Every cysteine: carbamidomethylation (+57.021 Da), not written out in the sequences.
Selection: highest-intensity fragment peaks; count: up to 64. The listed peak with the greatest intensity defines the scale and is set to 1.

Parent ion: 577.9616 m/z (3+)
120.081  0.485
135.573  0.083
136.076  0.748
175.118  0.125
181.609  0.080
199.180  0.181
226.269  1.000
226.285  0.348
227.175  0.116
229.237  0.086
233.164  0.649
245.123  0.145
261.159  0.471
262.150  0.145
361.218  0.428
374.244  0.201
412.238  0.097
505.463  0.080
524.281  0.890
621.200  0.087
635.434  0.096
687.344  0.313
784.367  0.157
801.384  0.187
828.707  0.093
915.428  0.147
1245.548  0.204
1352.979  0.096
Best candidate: FIILGSDANNYYVSR (confidence 99%)
Modifications: none; Theoretical neutral mass: 1730.8628 Da; Error: +0.1 ppm; Matched intensity: 72%; Source protein: TROVE domain-containing protein (CHLRE_17g726850v5, A0A2K3CQP7); Residues: 55-69; Measured neutral mass: 1730.863 Da; Stretches of unproven order: F1-I2, G5-A8
Peak annotations: y1 at 175.118 | y2 at 262.150 | y3 at 361.218 | y4 at 524.281 | y5 at 687.344 | y6 at 801.384 | y7 at 915.428 | y11 at 1245.548 | b2 at 261.159 | b3 at 374.244 | y2-NH3 at 245.123 | y6-NH3 at 784.367 | a2 at 233.164 | internal-II-CO at 199.180 | internal-II at 227.175 | imm F at 120.081 | imm Y at 136.076

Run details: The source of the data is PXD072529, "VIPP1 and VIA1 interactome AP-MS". Species listed for the study: Synechocystis sp. PCC 6803 and Chlamydomonas reinhardtii. Digitonin lysis, anti-VIPP1 (Protein A Dynabeads) or anti-FLAG M2 immunoprecipitation, SDS-PAGE, in-gel reduction, alkylation and trypsin digestion; nano-LC C18 with Orbitrap Exploris 480 FAIMS DDA or Orbitrap Astral DIA. The sample: extract: co-immunoprecipitation eluate, in-gel trypsin digest. Digested with trypsin. Tandem mass spectra were obtained by HCD.